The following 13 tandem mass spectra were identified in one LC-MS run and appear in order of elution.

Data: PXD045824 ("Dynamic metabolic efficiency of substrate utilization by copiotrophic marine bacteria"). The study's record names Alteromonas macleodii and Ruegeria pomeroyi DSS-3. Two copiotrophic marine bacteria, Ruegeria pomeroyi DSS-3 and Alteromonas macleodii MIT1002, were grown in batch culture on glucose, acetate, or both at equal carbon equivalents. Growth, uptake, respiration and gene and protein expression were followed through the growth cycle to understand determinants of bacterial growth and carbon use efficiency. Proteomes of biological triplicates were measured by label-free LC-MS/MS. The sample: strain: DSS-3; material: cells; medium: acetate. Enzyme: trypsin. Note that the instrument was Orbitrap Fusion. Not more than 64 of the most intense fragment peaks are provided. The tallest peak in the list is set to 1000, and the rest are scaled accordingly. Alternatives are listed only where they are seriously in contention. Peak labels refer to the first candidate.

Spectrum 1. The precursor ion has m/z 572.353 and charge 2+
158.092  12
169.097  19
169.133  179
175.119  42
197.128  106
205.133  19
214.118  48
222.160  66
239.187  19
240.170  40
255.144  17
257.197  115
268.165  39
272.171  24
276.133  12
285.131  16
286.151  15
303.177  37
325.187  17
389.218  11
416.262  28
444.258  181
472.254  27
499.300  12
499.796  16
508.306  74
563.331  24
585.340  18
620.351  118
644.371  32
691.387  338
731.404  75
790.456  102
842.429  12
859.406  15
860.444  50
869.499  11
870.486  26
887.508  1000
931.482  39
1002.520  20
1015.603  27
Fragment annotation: [(158.092, "y1-NH3"), (169.133, "internal PV-CO"), (175.119, "y1"), (197.128, "internal PV"), (239.187, "b2-H2O"), (240.170, "b2-NH3"), (257.197, "b2"), (268.165, "internal PVA"), (276.133, "internal AGF"), (286.151, "y3-NH3"), (303.177, "y3"), (325.187, "internal PVAG"), (389.218, "internal AGFI"), (416.262, "y4"), (444.258, "y9^2+"), (472.254, "internal PVAGF"), (499.796, "y10-NH3^2+"), (508.306, "y10^2+"), (563.331, "y5"), (585.340, "internal PVAGFI"), (620.351, "y6"), (691.387, "y7"), (790.456, "y8"), (870.486, "y9-NH3"), (887.508, "y9"), (1015.603, "y10")]
Best match: KKPVAGFIAGR
Estimated confidence: confident, 99%
Close rivals: nothing close
Modifications: none
Elemental formula: C53H90N16O12
Intensity explained: 85%
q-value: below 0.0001
Likely co-fragmented peptide: AAAAESGTTLPR (2+, m/z 572.80): b3 214.118, y2 272.171, y6 644.371, y7 731.404, y8 860.444, y9 931.482, y10 1002.520

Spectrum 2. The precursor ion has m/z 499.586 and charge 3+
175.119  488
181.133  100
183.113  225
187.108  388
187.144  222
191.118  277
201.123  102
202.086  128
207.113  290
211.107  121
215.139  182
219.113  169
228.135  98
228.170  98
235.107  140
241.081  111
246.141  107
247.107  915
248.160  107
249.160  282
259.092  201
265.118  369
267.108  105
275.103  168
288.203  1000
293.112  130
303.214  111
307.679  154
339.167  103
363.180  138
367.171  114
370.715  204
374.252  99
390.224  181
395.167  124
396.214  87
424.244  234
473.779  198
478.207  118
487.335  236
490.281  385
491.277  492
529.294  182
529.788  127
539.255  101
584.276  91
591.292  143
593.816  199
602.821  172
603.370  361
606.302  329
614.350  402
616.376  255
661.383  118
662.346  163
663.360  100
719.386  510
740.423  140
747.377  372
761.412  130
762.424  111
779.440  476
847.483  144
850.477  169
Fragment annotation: [(246.141, "y4^2+"), (265.118, "a2"), (275.103, "b2-H2O"), (293.112, "b2"), (303.214, "y2"), (424.244, "y7^2+"), (473.779, "y8^2+"), (491.277, "y4"), (529.294, "y9-H2O^2+"), (529.788, "y9-NH3^2+"), (593.816, "y10-H2O^2+"), (602.821, "y10^2+"), (606.302, "y5"), (719.386, "y6"), (847.483, "y7")]
Best match: EYEEVKLDGMRK
Estimated confidence: confident, 99%
Close rivals: nothing close
Modifications: none
Elemental formula: C64H105N17O22S
Intensity explained: 24%
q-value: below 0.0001

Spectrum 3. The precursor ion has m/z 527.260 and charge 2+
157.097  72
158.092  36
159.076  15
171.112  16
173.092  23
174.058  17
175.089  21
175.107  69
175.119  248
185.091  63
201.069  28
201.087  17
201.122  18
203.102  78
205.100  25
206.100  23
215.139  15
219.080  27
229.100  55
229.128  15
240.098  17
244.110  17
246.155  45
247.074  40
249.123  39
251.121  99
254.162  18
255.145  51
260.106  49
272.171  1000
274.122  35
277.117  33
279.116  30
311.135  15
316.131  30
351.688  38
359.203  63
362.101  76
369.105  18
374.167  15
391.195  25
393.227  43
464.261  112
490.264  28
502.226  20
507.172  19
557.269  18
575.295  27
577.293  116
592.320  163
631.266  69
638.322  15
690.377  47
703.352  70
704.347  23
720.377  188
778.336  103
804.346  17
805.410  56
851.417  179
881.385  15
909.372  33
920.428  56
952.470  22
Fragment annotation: [(158.092, "y1-NH3"), (175.107, "a2"), (175.119, "y1"), (185.091, "b2-H2O"), (203.102, "b2"), (229.128, "y2-NH3"), (246.155, "y2"), (316.131, "b3-H2O"), (393.227, "y3"), (464.261, "y4"), (575.295, "y5-NH3"), (592.320, "y5"), (703.352, "y6-NH3"), (720.377, "y6"), (851.417, "y7"), (952.470, "y8")]
Best match: TTMQQAFAR
Estimated confidence: confident, 99%
Close rivals: nothing close
Modifications: none
Elemental formula: C44H72N14O14S
Intensity explained: 34%
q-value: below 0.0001
Likely co-fragmented peptide: MDDLSVTDR (2+, m/z 526.24): b2 247.074, b3 362.101, y3 391.195, y4 490.264, y5 577.293, y6 690.377, y7 805.410, y8 920.428

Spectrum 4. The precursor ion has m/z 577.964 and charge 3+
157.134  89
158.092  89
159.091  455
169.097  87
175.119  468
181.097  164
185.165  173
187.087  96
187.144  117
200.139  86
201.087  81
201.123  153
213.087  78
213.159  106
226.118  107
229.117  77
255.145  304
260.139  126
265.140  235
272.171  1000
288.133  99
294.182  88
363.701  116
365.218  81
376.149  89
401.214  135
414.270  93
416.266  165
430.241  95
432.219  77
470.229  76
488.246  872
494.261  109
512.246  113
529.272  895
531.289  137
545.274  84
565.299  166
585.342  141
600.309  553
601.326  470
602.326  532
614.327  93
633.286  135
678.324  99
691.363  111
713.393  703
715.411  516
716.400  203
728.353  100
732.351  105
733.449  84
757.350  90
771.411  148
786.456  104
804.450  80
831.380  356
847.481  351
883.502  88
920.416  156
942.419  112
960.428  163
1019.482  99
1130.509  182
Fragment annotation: [(158.092, "y1-NH3"), (159.091, "W immonium"), (175.119, "y1"), (260.139, "a2"), (265.140, "y4^2+"), (288.133, "b2"), (376.149, "internal PDY"), (432.219, "y3"), (512.246, "y4-NH3"), (529.272, "y4"), (545.274, "b4"), (600.309, "y5"), (713.393, "y6"), (757.350, "b6"), (920.416, "b7"), (1019.482, "b8")]
Best match: TWKEPDYVLAPQER
Estimated confidence: fairly confident, 90%
Close rivals: nothing close
Modifications: none
Elemental formula: C79H118N20O24
Intensity explained: 32%
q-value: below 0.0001
Likely co-fragmented peptide: KATINGWEDDLSEPR (3+, m/z 577.62): b2 200.139, y2 272.171, y3 401.214, b4 414.270, y4 488.246, y5 601.326, b7 771.411, y7 831.380, y8 960.428, b10 1130.509

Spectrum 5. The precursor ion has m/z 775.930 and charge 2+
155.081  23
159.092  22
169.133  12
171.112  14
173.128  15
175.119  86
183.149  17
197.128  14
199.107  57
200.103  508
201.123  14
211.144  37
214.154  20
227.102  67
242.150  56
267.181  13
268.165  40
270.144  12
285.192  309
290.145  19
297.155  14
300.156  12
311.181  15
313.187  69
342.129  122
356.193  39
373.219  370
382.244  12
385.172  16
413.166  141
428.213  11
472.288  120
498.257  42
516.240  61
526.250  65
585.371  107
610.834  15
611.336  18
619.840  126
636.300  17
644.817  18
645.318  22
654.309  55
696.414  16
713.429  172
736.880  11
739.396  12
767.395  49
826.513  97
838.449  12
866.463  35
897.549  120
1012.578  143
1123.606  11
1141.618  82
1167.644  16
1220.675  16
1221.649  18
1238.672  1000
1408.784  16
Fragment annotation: [(169.133, "internal VP-CO"), (171.112, "internal GL"), (175.119, "y1"), (183.149, "internal LP-CO"), (197.128, "internal VP"), (199.107, "internal PT"), (200.103, "b3"), (211.144, "internal LP"), (214.154, "internal IQ-CO"), (227.102, "internal PE"), (242.150, "internal IQ"), (268.165, "internal GLP"), (285.192, "a4"), (300.156, "internal DAI"), (313.187, "b4"), (342.129, "internal PED"), (356.193, "y3-NH3"), (373.219, "y3"), (413.166, "internal PEDA"), (428.213, "internal DAIQ"), (472.288, "y4"), (526.250, "internal PEDAI"), (585.371, "y5"), (610.834, "y11-H2O^2+"), (611.336, "y11-H2O^2+ isotope"), (619.840, "y11^2+"), (636.300, "b7-H2O"), (654.309, "b7"), (713.429, "y6"), (826.513, "y7"), (897.549, "y8"), (1012.578, "y9"), (1123.606, "y10-H2O"), (1141.618, "y10"), (1221.649, "y11-NH3"), (1238.672, "y11"), (1408.784, "y13")]
Best match: AAGLPEDAIQLVPTR
Estimated confidence: confident, 99%
Close rivals: nothing close
Modifications: none
Elemental formula: C68H115N19O22
Intensity explained: 90%
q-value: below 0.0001

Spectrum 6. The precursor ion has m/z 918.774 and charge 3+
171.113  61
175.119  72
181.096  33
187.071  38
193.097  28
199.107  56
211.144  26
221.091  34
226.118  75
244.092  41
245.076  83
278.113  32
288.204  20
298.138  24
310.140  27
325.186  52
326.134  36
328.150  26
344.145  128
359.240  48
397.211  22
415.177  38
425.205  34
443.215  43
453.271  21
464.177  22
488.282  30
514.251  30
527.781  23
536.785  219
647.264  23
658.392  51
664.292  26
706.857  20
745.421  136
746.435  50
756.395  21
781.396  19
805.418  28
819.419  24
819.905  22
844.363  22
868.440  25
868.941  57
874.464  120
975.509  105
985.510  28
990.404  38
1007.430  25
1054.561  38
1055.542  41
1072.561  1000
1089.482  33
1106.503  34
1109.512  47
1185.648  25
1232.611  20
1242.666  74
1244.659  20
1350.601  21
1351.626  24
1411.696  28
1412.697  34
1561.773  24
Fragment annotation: [(171.113, "internal VA"), (175.119, "y1"), (181.096, "internal PT-H2O"), (187.071, "internal GE"), (193.097, "internal GY-CO"), (199.107, "internal PT"), (211.144, "internal IP"), (221.091, "internal GY"), (244.092, "internal GEG"), (245.076, "b2"), (278.113, "internal GYG"), (288.204, "y2"), (310.140, "internal PTE-H2O"), (326.134, "b3-H2O"), (328.150, "internal PTE"), (344.145, "b3"), (359.240, "y3"), (425.205, "b4-H2O"), (443.215, "b4"), (488.282, "y4"), (514.251, "b5"), (527.781, "y10-H2O^2+"), (536.785, "y10^2+"), (658.392, "y6"), (745.421, "y7"), (844.363, "b8"), (874.464, "y8"), (975.509, "y9"), (990.404, "b9-NH3"), (1007.430, "b9"), (1054.561, "y10-H2O"), (1055.542, "y10-NH3"), (1072.561, "y10"), (1089.482, "b10-NH3"), (1106.503, "b10"), (1185.648, "y11"), (1242.666, "y12")]
Best match: EDVVANTDYVGEGYGIPTESGLEAIR
Estimated confidence: confident, 99%
Close rivals: nothing close
Modifications: none
Elemental formula: C119H184N30O45
Intensity explained: 78%
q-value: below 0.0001

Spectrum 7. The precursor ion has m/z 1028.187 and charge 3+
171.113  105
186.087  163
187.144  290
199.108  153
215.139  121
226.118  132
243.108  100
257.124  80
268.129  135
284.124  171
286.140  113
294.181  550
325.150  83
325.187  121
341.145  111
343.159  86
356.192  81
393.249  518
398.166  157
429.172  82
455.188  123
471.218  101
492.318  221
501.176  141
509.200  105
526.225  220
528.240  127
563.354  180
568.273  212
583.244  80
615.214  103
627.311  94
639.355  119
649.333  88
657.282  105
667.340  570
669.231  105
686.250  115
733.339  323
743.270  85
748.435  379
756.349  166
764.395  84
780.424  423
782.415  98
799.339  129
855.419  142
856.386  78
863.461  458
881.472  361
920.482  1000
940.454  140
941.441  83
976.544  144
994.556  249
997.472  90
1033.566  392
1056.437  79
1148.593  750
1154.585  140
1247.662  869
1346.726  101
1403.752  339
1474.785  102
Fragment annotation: [(171.113, "internal IG"), (186.087, "internal NA"), (187.144, "a2"), (199.108, "internal PT"), (215.139, "b2"), (226.118, "internal PQ"), (243.108, "internal NAG"), (257.124, "internal GQA"), (268.129, "internal PTS-H2O"), (284.124, "internal PGE"), (286.140, "internal PTS"), (294.181, "y2"), (325.187, "internal PQV"), (341.145, "internal GPGE"), (343.159, "internal PTSG"), (356.192, "internal GQAV"), (393.249, "y3"), (398.166, "internal PGEN"), (492.318, "y4"), (526.225, "internal PGENAG"), (563.354, "y5"), (568.273, "internal PTSGPQ"), (748.435, "y7"), (764.395, "b8-H2O"), (863.461, "y8"), (881.472, "b9"), (920.482, "y9"), (976.544, "b10-H2O"), (994.556, "b10"), (1033.566, "y10"), (1148.593, "y11"), (1154.585, "b11"), (1247.662, "y12"), (1346.726, "y13"), (1403.752, "y14"), (1474.785, "y15")]
Best match: TLPTSGPQVIC[+57.0215]GPGENAGVVDIGDGQAVVFK
Estimated confidence: confident, 99%
Close rivals: nothing close
Modifications: carbamidomethylation on C11
Elemental formula: C134H216N36O45S
Intensity explained: 70%
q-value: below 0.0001

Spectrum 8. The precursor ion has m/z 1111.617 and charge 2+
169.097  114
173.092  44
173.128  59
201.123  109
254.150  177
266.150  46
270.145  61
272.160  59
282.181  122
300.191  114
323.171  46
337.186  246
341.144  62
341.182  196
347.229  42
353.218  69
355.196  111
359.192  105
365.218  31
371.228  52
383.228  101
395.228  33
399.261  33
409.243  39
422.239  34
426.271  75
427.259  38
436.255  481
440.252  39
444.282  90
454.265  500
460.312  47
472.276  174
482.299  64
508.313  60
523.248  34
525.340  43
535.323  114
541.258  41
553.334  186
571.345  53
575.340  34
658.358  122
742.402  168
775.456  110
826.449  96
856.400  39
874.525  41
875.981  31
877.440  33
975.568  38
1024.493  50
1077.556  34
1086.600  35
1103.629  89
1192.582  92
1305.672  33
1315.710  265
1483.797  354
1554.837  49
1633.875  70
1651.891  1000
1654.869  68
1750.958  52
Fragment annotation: [(169.097, "internal PA"), (173.092, "b2"), (173.128, "internal TV-CO"), (201.123, "internal TV"), (254.150, "b3-H2O"), (266.150, "internal PAP"), (272.160, "b3"), (282.181, "internal VSL-H2O"), (300.191, "internal VSL"), (337.186, "internal PAPA"), (341.144, "internal PDQ"), (341.182, "b4-H2O"), (347.229, "y3"), (359.192, "b4"), (365.218, "internal VPAP"), (399.261, "internal VSLV"), (444.282, "a5"), (454.265, "b5-H2O"), (460.312, "y4"), (472.276, "b5"), (541.258, "internal PDQTV"), (553.334, "b6-H2O"), (571.345, "b6"), (575.340, "y5"), (658.358, "y12^2+"), (742.402, "y14^2+"), (775.456, "y7"), (826.449, "y16^2+"), (874.525, "y8"), (875.981, "y17^2+"), (975.568, "y9"), (1086.600, "y10-NH3"), (1103.629, "y10"), (1315.710, "y12"), (1483.797, "y14"), (1554.837, "y15"), (1633.875, "y16-H2O"), (1651.891, "y16"), (1750.958, "y17")]
Best match: ATVSLVPAPAPDQTVSLDLSLK
Estimated confidence: confident, 99%
Close rivals: nothing close
Modifications: none
Elemental formula: C99H168N24O33
Intensity explained: 74%
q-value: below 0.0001

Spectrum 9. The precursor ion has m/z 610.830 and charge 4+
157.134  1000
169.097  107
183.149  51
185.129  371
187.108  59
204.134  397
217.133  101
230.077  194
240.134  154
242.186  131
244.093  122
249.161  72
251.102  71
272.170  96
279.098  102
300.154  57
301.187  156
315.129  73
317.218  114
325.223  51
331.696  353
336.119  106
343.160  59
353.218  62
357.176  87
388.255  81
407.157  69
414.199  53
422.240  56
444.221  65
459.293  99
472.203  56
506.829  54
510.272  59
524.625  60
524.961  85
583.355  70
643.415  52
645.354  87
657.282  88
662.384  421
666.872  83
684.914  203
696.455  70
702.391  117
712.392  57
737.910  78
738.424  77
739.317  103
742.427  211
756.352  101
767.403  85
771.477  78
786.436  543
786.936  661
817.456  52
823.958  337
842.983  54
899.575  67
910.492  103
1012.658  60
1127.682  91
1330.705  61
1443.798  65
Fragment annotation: [(230.077, "b2"), (240.134, "internal PAA"), (272.170, "y2"), (300.154, "internal LGE"), (315.129, "internal GEQ"), (331.696, "y5^2+"), (343.160, "b3"), (353.218, "internal LPAA"), (357.176, "internal EQV"), (414.199, "internal NLGE"), (510.272, "y8^2+"), (524.625, "y14^3+"), (524.961, "y14^3+ isotope"), (645.354, "y5-NH3"), (657.282, "b6"), (662.384, "y5"), (666.872, "y11^2+"), (702.391, "y12^2+"), (737.910, "y13^2+"), (756.352, "b7"), (786.436, "y14^2+"), (786.936, "y14^2+ isotope"), (842.983, "y15^2+")]
Best match: DNLGEQVLPAALSLIEDPHRPR
Estimated confidence: confident, 99%
Close rivals: nothing close
Modifications: none
Elemental formula: C106H174N32O34
Intensity explained: 40%
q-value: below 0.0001
Likely co-fragmented peptide: ALYDGALDLKQALAALKG (3+, m/z 611.02): b2 185.129, y2 204.134, y3 317.218, y4 388.255, y5 459.293, y7 643.415, y8 771.477, y10 1012.658, y11 1127.682

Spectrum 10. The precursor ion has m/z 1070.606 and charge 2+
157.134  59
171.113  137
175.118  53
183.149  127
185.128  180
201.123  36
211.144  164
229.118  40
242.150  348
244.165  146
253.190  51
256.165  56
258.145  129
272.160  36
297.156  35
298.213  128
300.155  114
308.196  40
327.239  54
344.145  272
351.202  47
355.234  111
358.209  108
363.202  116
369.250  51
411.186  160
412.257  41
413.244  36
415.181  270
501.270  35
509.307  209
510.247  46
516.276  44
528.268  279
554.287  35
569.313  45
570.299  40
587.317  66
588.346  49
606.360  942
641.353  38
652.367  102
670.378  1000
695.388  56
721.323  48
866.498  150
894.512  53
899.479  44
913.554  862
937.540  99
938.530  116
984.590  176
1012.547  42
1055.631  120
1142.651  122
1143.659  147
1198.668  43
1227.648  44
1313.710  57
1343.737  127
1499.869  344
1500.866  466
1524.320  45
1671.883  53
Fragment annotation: [(157.134, "a2"), (183.149, "internal LP-CO"), (185.128, "b2"), (201.123, "internal ID-CO"), (211.144, "internal LP"), (229.118, "internal ID"), (244.165, "y2"), (298.213, "b3"), (308.196, "internal PPL"), (344.145, "internal IDD"), (363.202, "internal PPPA"), (412.257, "y4"), (413.244, "b4"), (509.307, "y5"), (510.247, "b5-H2O"), (528.268, "b5"), (587.317, "internal PLFSAA"), (606.360, "y6"), (641.353, "b6"), (913.554, "y9"), (984.590, "y10"), (1055.631, "y11"), (1142.651, "y12"), (1143.659, "y12 isotope"), (1227.648, "b12"), (1499.869, "y15"), (1500.866, "y15 isotope")]
Best match: ALIDDLPLFSAAPPLPPPAPK
Estimated confidence: confident, 99%
Close rivals: nothing close
Modifications: none
Elemental formula: C103H162N22O27
Intensity explained: 56%
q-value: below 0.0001
Likely co-fragmented peptide: VAALLSGDVDFIAPVPPTDLK (2+, m/z 1069.59): b2 171.113, b3 242.150, b4 355.234, y6 670.378, y8 866.498, y9 937.540

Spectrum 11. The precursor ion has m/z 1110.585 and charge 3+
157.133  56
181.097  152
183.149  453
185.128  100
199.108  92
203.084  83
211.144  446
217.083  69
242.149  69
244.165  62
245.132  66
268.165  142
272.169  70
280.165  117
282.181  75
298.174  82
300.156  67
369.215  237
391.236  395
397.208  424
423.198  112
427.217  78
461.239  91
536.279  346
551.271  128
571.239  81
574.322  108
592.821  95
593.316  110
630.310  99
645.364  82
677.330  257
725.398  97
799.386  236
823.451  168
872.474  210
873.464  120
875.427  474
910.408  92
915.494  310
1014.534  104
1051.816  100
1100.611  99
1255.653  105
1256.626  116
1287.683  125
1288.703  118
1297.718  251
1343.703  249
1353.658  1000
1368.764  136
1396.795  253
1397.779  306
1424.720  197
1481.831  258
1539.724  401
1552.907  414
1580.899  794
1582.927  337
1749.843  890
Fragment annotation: [(157.133, "a2"), (181.097, "internal PT-H2O"), (183.149, "internal IP-CO"), (185.128, "b2"), (199.108, "internal PT"), (211.144, "internal IP"), (217.083, "internal SE"), (242.149, "internal LQ"), (268.165, "internal PLG"), (280.165, "internal PTV-H2O"), (282.181, "b3"), (298.174, "internal PTV"), (300.156, "internal LGE"), (369.215, "internal APTV"), (391.236, "y3"), (397.208, "internal PLGE"), (427.217, "internal PSEL"), (461.239, "internal PTVY"), (551.271, "y4"), (574.322, "internal PTVYI"), (645.364, "b6"), (677.330, "y11^2+"), (799.386, "y6"), (875.427, "y15^2+"), (910.408, "y7-NH3"), (1255.653, "b11"), (1353.658, "y11"), (1368.764, "b12"), (1424.720, "y24^2+"), (1481.831, "b13"), (1539.724, "y13"), (1552.907, "a14"), (1580.899, "b14"), (1749.843, "y15")]
Best match: LAPTVYIPREDLLVPLGEPSELQTFC[+57.0215]PFK
Estimated confidence: fairly confident, 90%
Close rivals: nothing close
Modifications: carbamidomethylation on C26
Elemental formula: C155H241N35O44S
Intensity explained: 68%
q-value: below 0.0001

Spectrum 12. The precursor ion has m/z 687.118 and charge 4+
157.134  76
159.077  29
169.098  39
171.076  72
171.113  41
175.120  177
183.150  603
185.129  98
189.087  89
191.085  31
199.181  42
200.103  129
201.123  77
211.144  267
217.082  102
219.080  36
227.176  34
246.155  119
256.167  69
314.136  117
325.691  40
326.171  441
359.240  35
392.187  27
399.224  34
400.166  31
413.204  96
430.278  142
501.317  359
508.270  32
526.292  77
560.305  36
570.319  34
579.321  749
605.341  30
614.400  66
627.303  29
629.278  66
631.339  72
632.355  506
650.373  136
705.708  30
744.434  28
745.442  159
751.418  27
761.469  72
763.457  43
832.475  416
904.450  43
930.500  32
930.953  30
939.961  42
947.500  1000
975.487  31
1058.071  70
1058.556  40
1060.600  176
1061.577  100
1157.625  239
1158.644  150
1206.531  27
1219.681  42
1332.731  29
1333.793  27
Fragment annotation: [(175.120, "y1"), (199.181, "a2"), (227.176, "b2"), (246.155, "y2"), (256.167, "internal AAL"), (359.240, "y3"), (430.278, "y4"), (501.317, "y5"), (579.321, "y12-NH3^2+"), (614.400, "y6"), (631.339, "b6"), (744.434, "y7-NH3"), (761.469, "y7"), (1058.071, "y22^2+"), (1157.625, "y12-NH3"), (1332.731, "y14")]
Best match: LLSPGYEEAALTPAGTGADVAFLAALAR
Estimated confidence: fairly confident, 90%
Close rivals: nothing close
Modifications: none
Elemental formula: C124H197N31O39
Intensity explained: 28%
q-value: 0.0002

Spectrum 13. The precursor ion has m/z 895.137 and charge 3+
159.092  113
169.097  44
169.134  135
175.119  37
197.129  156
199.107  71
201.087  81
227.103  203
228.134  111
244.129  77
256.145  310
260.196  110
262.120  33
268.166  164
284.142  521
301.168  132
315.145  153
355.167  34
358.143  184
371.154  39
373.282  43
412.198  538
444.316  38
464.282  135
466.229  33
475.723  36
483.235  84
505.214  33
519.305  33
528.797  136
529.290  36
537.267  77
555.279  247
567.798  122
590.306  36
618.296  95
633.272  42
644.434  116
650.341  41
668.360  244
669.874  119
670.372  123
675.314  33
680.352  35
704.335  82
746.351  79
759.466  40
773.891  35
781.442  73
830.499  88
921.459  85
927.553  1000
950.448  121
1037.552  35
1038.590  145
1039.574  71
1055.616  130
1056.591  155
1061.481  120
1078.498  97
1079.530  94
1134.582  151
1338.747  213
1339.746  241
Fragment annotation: [(159.092, "W immonium"), (260.196, "y2"), (268.166, "internal APV"), (355.167, "b4"), (358.143, "internal PEM"), (371.154, "internal PADS"), (373.282, "y3"), (412.198, "internal PWQ"), (444.316, "y4"), (464.282, "y9^2+"), (483.235, "internal APWQ"), (505.214, "internal PEMF"), (519.305, "y10-H2O^2+"), (555.279, "internal PADSLA"), (618.296, "internal PEMFL"), (633.272, "b6"), (644.434, "y6"), (669.874, "y12^2+"), (670.372, "y12^2+ isotope"), (746.351, "b7"), (759.466, "y7"), (830.499, "y8"), (927.553, "y9"), (1038.590, "y10-NH3"), (1055.616, "y10"), (1061.481, "b10-NH3"), (1078.498, "b10"), (1338.747, "y12"), (1339.746, "y12 isotope")]
Best match: GAPEMFLFNAPVAPWQPADSLAIIK
Estimated confidence: confident, 99%
Close rivals: nothing close
Modifications: none
Elemental formula: C127H191N29O33S
Intensity explained: 54%
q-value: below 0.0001